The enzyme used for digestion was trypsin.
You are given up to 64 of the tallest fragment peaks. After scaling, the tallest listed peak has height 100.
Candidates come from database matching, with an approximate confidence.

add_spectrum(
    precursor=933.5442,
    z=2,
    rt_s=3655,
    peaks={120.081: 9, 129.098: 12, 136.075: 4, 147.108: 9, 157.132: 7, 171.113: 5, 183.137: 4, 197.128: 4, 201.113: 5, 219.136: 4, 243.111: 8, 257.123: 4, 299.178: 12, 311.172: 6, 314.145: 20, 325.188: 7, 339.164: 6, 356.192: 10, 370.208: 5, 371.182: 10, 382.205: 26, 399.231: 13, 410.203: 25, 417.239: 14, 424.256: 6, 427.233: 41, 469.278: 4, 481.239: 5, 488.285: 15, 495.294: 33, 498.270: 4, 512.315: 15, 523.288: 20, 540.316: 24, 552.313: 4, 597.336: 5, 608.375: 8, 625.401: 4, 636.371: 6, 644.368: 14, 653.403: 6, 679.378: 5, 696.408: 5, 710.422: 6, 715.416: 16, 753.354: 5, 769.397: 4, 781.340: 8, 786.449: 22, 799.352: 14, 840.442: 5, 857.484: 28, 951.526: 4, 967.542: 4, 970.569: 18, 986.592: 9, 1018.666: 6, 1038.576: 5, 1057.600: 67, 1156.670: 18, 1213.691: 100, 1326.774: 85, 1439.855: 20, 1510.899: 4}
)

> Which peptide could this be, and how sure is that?
1. LGANAILGVSLAAAK[+27.9949]AGAAAK: 90%

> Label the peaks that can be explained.
417.239,y5
488.285,y6
644.368,y7
715.416,y8
786.449,y9
857.484,y10
970.569,y11
1057.600,y12
1156.670,y13
1213.691,y14
1326.774,y15
1439.855,y16
1510.899,y17
171.113,b2
356.192,b4
427.233,b5
540.316,b6
653.403,b7
710.422,b8
339.164,b4-NH3
410.203,b5-NH3
523.288,b6-NH3
636.371,b7-NH3
625.401,a7
243.111,internal GAN
257.123,internal ANA
314.145,internal GANA
370.208,internal ANAI

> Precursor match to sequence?
Computed m/z 933.5440, giving +0.2 ppm error.

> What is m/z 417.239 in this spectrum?
The peak at m/z 417.239 is y5: the last 5 residues (GAAAK), charge 1+.

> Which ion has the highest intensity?
m/z: 1213.691 | Ion: y14 | Description: the last 14 residues (GVSLAAAKAGAAAK), charge 1+